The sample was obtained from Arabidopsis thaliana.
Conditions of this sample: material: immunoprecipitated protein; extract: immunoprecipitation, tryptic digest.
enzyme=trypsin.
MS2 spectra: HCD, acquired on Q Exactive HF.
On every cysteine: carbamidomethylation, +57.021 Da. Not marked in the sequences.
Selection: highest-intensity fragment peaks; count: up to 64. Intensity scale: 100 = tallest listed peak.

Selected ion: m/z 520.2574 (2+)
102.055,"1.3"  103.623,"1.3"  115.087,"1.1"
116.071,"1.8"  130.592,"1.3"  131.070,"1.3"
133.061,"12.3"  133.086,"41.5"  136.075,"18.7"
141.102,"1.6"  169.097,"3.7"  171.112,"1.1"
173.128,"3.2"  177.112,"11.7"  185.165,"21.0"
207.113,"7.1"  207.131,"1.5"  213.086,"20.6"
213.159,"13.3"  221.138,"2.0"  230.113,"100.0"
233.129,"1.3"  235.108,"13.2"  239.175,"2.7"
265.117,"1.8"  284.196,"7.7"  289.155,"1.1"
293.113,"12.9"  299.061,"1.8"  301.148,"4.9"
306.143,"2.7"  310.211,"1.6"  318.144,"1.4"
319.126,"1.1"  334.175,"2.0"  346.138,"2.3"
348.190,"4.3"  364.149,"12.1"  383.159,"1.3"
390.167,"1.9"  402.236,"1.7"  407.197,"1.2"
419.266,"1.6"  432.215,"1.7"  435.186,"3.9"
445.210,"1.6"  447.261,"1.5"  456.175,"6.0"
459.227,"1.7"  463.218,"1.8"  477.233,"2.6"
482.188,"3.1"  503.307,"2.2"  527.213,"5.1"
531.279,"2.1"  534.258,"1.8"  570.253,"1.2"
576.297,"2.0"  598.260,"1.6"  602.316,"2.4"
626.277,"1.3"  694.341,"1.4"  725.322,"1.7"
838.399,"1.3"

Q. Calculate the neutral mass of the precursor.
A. 1038.500 Da, which is the difference m/z − 1.00728 multiplied by 2.

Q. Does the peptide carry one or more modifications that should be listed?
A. No modifications to list.

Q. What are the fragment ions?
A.
y2	230.113
a2	185.165
y2-NH3	213.086
imm(Y)	136.075
b2	213.159
int. AY	235.108
int. YE	293.113
y1	133.061
int. AYE	364.149
b3	284.196
int. AY-CO	207.113
int. YEY	456.175
int. AYEY	527.213
y3	301.148
int. LAY	348.190
int. AP	169.097
int. LAYE	477.233
int. AYE-H2O	346.138
b5	576.297
int. YE-CO	265.117
a4	419.266
int. AP-CO	141.102
b4	447.261
imm(E)	102.055

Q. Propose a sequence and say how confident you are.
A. VLAYEYAPN
Conf.: 99%

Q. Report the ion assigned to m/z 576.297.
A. m/z 576.297 is due to b5, that is, the first 5 residues (VLAYE), charge 1+.

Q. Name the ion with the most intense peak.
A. The ion at m/z 230.113 is y2, corresponding to the last 2 residues (PN), charge 1+.

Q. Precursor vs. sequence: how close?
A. -1.9 ppm, based on a calculated m/z of 520.2584.

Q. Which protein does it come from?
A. Receptor-like cytoplasmic kinase 1 (CARK1, Q9LUT0), residues 138 to 146 (not unique: other genes encoding it, 1).